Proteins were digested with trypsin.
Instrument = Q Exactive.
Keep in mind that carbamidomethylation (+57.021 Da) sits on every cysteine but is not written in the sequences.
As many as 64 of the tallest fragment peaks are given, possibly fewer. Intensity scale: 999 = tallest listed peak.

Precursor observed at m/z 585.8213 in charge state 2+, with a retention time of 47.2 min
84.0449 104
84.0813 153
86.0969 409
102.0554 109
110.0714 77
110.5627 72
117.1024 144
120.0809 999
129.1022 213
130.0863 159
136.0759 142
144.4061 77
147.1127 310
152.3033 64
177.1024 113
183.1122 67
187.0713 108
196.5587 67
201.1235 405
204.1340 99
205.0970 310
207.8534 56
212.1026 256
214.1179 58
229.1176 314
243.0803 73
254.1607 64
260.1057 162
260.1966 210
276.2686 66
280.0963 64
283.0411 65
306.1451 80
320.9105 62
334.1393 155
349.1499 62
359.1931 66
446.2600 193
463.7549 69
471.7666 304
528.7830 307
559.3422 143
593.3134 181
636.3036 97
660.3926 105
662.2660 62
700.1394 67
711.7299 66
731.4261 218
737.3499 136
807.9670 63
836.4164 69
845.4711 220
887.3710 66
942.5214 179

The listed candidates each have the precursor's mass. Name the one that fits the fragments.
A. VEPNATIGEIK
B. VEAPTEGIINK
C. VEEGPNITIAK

Candidate A, VEPNATIGEIK. Matched b and y ions: 10 for A, 4 for B and 4 for C.

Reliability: 0.99
Peak labels: [(147.1127, "y1+"), (260.1966, "y2+"), (446.2600, "y4+"), (559.3422, "y5+"), (660.3926, "y6+"), (731.4261, "y7+"), (845.4711, "y8+"), (942.5214, "y9+"), (471.7666, "y9++"), (229.1176, "b2+"), (129.1022, "y1-H2O+"), (130.0863, "y1-NH3+"), (201.1235, "a2+"), (84.0449, "immonium E-H2O"), (84.0813, "immonium K-NH3"), (86.0969, "immonium L/I"), (102.0554, "immonium E")]